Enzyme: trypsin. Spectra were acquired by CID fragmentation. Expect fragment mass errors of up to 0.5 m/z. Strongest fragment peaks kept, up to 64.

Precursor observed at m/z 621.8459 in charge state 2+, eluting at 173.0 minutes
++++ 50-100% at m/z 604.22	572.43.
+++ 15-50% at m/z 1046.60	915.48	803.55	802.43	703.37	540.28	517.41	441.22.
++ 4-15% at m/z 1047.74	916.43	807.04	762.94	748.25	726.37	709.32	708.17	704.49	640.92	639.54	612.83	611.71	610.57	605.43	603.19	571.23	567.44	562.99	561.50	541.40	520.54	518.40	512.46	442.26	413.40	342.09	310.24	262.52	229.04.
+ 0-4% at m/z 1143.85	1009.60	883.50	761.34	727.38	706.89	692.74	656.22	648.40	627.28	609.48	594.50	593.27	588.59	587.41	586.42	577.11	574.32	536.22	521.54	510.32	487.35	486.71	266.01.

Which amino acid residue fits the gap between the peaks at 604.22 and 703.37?
Subtraction gives 99.15, which matches the residue mass of valine (V) (99.07).

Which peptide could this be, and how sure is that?
VPMLVVSPWSK (confidence 99%)

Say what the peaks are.
310.24 b3-H2O | 441.22 b4 | 442.26 b4 M+1 | 517.41 y4 | 518.40 y4 M+1 | 540.28 b5 | 541.40 b5 M+1 | 572.43 y10^2 | 604.22 y5 | 612.83 p-H2O^2 | 703.37 y6 | 704.49 y6 M+1 | 726.37 b7 | 802.43 y7 | 803.55 y7 M+1 | 915.48 y8 | 916.43 y8 M+1 | 1009.60 b9 | 1046.60 y9 | 1047.74 y9 M+1

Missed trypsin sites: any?
The peptide contains none.